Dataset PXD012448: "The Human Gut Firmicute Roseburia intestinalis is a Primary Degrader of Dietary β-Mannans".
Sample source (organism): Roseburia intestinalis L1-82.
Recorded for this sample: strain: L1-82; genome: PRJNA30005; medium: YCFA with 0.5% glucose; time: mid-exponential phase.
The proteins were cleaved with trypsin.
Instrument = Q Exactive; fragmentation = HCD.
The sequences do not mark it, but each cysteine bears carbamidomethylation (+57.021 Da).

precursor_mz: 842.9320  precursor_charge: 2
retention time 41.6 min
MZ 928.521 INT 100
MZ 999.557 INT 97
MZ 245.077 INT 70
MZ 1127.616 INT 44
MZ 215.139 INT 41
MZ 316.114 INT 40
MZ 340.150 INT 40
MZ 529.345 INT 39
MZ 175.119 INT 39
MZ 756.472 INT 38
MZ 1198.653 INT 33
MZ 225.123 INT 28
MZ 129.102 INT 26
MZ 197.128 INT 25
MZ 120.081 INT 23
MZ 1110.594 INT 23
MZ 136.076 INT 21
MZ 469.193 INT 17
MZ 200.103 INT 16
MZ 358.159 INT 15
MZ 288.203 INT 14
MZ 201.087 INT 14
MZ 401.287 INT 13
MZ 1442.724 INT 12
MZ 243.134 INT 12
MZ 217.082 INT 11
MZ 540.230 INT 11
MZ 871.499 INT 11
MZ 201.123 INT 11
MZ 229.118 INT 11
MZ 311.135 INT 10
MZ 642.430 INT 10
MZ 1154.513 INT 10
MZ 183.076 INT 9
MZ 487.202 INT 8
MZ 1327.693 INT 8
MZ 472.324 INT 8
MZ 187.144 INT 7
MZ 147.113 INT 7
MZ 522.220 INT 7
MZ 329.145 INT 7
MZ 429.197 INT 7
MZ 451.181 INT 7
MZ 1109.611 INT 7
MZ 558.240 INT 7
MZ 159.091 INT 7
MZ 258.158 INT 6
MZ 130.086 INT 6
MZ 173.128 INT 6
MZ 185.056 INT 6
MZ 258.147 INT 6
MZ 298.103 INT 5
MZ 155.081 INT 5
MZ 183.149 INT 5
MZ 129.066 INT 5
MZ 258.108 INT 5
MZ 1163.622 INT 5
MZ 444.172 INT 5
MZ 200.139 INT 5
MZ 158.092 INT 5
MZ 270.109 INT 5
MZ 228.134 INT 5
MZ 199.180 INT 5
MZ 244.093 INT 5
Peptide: Q[Deamidated]LDEAQAGDNIGALLR - secure, 99%
Formula: C70H117N21O27 | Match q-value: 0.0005 | Protein: Elongation factor Tu (tuf, C7GG86) | Protein positions: 266-281 | Taxon: Roseburia intestinalis
Annotation:
y9	928.521
y10	999.557
internal-DE	245.077
y11	1127.616
a2	215.139
internal-DEA	316.114
b3-H2O	340.150
y5	529.345
y1	175.119
y7	756.472
y12	1198.653
b2-H2O	225.123
y11-NH3	1110.594
b4-H2O	469.193
internal-AQ	200.103
b3	358.159
y2	288.203
internal-EA	201.087
y3	401.287
y14	1442.724
b2	243.134
internal-DE-CO	217.082
b5-H2O	540.230
y8	871.499
internal-LD-CO	201.123
internal-LD	229.118
internal-EAQ-H2O	311.135
y6	642.430
internal-EA-H2O	183.076
b4	487.202
y13	1327.693
y4	472.324
internal-EAQ	329.145
internal-LDEA	429.197
y11-H2O	1109.611
b5	558.240
internal-DEA-H2O	298.103
internal-AG	129.066
internal-DEAQ	444.172
internal-NI-CO	200.139
y1-NH3	158.092
internal-NI	228.134
internal-AGD	244.093